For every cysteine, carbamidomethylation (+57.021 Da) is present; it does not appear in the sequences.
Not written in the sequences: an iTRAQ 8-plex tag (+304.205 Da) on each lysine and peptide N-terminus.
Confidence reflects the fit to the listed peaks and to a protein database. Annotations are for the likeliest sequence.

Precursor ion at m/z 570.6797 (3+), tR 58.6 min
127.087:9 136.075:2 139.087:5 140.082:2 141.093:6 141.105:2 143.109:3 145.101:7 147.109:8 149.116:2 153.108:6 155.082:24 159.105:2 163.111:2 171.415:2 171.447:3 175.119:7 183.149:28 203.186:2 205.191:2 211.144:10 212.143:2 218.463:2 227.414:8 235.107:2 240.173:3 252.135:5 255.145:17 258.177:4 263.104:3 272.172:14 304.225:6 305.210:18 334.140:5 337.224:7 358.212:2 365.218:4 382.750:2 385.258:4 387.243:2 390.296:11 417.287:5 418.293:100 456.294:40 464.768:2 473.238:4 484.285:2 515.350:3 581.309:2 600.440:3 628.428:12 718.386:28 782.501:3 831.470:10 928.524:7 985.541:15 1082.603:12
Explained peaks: 175.119 = y(1); 272.172 = y(2); 385.258 = y(3); 456.294 = y(4); 718.386 = y(6); 831.470 = y(7); 928.524 = y(8); 464.768 = y(8)^2; 985.541 = y(9); 1082.603 = y(10); 418.293 = b(1); 515.350 = b(2); 628.428 = b(3); 782.501 = b(5); 255.145 = y(2)-NH3; 390.296 = a(1); 600.440 = a(3); 127.087 = internal-PG-CO; 155.082 = internal-PG; 183.149 = internal-PL-CO; 211.144 = internal-PL; 235.107 = internal-FD-CO; 252.135 = internal-PGP; 263.104 = internal-FD; 334.140 = internal-FDA; 358.212 = internal-PLF; 365.218 = internal-PLPG; 473.238 = internal-PLFD
Likeliest peptide: IPLPGPLFDALPR, confident, 99%
Modifications: only the fixed ones
Chemical formula: C75[13C]7H132N19[15N]O19
Precursor error: -0.6 ppm
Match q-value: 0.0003
Order not fixed by the main ion series: F8-D9

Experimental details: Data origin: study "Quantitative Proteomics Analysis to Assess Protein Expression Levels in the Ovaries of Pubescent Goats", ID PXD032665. The sample was sourced from Capra hircus. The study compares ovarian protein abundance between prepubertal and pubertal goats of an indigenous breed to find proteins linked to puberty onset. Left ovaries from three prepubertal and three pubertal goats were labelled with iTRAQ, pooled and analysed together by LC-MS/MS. Experimental condition: strain: Anhui white goat; material: ovary; itraq mix: prepubertal and pubertal ovaries. The digesting enzyme was trypsin. Instrument: Q Exactive HF.